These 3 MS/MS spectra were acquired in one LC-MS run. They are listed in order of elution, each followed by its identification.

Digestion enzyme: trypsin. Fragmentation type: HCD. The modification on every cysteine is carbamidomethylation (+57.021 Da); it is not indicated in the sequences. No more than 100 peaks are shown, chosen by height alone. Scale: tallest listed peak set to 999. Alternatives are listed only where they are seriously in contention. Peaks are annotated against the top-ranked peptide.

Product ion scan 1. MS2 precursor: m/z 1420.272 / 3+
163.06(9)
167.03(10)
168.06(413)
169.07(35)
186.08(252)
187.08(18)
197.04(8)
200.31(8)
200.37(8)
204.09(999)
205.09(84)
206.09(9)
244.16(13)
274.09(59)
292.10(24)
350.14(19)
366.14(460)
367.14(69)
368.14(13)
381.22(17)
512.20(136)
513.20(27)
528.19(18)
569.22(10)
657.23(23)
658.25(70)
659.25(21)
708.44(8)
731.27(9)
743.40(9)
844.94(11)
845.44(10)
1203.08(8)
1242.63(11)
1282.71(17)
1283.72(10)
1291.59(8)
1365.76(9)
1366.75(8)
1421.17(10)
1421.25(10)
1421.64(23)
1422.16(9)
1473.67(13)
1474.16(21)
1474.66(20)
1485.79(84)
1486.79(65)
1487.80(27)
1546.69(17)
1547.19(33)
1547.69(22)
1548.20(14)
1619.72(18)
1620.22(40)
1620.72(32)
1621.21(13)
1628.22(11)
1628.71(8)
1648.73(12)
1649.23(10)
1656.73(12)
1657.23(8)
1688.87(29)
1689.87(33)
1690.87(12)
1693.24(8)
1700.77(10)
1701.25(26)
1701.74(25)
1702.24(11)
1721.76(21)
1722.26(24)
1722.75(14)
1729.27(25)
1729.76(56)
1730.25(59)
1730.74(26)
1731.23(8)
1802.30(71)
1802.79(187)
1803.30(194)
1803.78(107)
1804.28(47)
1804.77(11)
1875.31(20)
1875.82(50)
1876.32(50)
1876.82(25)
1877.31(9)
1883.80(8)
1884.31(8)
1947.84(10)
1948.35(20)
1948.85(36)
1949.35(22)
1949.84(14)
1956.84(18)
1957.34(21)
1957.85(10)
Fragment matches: 244.16 (y2), 381.22 (y3), 168.06 (oxonium HexNAc-2H2O), 186.08 (oxonium HexNAc-H2O), 204.09 (oxonium HexNAc), 274.09 (oxonium NeuAc-H2O), 292.10 (oxonium NeuAc), 366.14 (oxonium HexHexNAc), 528.19 (oxonium Hex2HexNAc), 657.23 (oxonium HexHexNAcNeuAc), 844.94 (Y2++), 1282.71 (Y0), 1485.79 (Y1), 1688.87 (Y2), 169.07 (oxonium HexNAc-2H2O M+1), 187.08 (oxonium HexNAc-H2O M+1), 205.09 (oxonium HexNAc M+1), 206.09 (oxonium HexNAc M+2), 367.14 (oxonium HexHexNAc M+1), 368.14 (oxonium HexHexNAc M+2), 845.44 (Y2++ M+1), 1283.72 (Y0 M+1), 1486.79 (Y1 M+1), 1487.80 (Y1 M+2), 1689.87 (Y2 M+1), 1690.87 (Y2 M+2)
ID: AEFNITLIHPK plus an N-glycan near 2976 Da; its composition is open
Assignment confidence: probable
Next best: n/a
Measured neutral mass: 4257.794 Da

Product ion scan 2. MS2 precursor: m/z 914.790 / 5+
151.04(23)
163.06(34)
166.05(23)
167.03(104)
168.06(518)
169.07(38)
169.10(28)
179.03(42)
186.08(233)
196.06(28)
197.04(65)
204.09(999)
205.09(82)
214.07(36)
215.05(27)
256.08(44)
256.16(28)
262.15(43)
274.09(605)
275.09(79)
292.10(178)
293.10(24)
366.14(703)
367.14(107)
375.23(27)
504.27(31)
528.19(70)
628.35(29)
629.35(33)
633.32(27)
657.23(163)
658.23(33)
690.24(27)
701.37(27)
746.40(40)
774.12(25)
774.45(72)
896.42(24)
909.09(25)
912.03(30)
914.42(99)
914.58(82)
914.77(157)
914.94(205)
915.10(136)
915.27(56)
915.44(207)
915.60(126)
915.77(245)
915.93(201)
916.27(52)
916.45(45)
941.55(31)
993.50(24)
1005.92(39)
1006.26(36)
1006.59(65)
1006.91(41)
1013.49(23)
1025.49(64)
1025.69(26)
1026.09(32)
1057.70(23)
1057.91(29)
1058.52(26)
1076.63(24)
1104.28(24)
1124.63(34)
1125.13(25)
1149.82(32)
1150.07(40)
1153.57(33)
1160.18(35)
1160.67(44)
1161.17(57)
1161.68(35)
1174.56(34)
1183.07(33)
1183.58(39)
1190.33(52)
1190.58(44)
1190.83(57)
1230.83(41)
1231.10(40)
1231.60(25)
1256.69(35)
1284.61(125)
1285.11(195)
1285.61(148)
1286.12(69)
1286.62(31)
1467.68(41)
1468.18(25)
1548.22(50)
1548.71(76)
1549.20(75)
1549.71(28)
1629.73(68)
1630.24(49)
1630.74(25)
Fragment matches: 262.15 (y2), 375.23 (y3), 504.27 (y4), 633.32 (y5), 746.40 (y6), 256.16 (b3), 168.06 (oxonium HexNAc-2H2O), 186.08 (oxonium HexNAc-H2O), 204.09 (oxonium HexNAc), 274.09 (oxonium NeuAc-H2O), 292.10 (oxonium NeuAc), 366.14 (oxonium HexHexNAc), 528.19 (oxonium Hex2HexNAc), 657.23 (oxonium HexHexNAcNeuAc), 1183.07 (Y0++), 1284.61 (Y1++), 1548.22 (Y4++), 169.07 (oxonium HexNAc-2H2O M+1), 205.09 (oxonium HexNAc M+1), 275.09 (oxonium NeuAc-H2O M+1), 293.10 (oxonium NeuAc M+1), 367.14 (oxonium HexHexNAc M+1), 658.23 (oxonium HexHexNAcNeuAc M+1), 1183.58 (Y0++ M+1), 1285.11 (Y1++ M+1), 1285.61 (Y1++ M+2), 1286.12 (Y1++ M+3), 1548.71 (Y4++ M+1), 1549.20 (Y4++ M+2), 1549.71 (Y4++ M+3)
ID: AALAAFNAQNN(+2204.77)GSNFQLEEISR
Assignment confidence: probable
Next best: n/a
Elemental formula: C185H293N37O96
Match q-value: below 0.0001
Measured neutral mass: 4568.914 Da

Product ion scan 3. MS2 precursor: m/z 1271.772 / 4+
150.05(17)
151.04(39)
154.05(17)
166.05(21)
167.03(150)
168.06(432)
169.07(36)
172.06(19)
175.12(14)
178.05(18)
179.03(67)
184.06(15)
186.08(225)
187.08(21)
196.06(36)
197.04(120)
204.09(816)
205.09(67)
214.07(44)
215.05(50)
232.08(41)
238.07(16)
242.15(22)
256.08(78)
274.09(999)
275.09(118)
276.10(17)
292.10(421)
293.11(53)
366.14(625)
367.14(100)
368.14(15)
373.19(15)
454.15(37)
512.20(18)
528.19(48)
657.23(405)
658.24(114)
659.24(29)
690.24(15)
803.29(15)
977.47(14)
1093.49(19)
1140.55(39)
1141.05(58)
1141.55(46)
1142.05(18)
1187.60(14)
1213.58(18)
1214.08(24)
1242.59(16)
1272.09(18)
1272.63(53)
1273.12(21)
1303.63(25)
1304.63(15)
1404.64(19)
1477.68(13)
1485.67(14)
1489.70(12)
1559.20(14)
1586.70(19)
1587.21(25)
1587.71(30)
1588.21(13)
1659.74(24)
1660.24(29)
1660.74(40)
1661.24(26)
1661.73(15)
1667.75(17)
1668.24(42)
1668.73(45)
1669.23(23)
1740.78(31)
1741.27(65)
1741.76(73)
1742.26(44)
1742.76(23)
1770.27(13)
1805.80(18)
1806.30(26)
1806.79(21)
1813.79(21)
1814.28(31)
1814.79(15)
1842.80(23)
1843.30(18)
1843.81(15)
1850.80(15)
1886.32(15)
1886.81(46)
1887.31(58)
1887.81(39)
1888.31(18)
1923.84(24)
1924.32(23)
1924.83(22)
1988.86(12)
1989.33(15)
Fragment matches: 175.12 (y1), 242.15 (b2), 373.19 (b3), 977.47 (b9), 1187.60 (b11), 168.06 (oxonium HexNAc-2H2O), 186.08 (oxonium HexNAc-H2O), 204.09 (oxonium HexNAc), 274.09 (oxonium NeuAc-H2O), 292.10 (oxonium NeuAc), 366.14 (oxonium HexHexNAc), 512.20 (oxonium HexHexNAcFuc), 528.19 (oxonium Hex2HexNAc), 657.23 (oxonium HexHexNAcNeuAc), 1140.55 (Y1++), 1213.58 (Y1+Fuc++), 169.07 (oxonium HexNAc-2H2O M+1), 187.08 (oxonium HexNAc-H2O M+1), 205.09 (oxonium HexNAc M+1), 275.09 (oxonium NeuAc-H2O M+1), 276.10 (oxonium NeuAc-H2O M+2), 293.11 (oxonium NeuAc M+1), 367.14 (oxonium HexHexNAc M+1), 368.14 (oxonium HexHexNAc M+2), 658.24 (oxonium HexHexNAcNeuAc M+1), 659.24 (oxonium HexHexNAcNeuAc M+2), 1141.05 (Y1++ M+1), 1141.55 (Y1++ M+2), 1142.05 (Y1++ M+3), 1214.08 (Y1+Fuc++ M+1)
ID: IQMLSFAGEPLPQN(+3007.06)SSMAR
Assignment confidence: probable
Next best: n/a
Elemental formula: C204H331N33O111S2
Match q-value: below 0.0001
Measured neutral mass: 5083.059 Da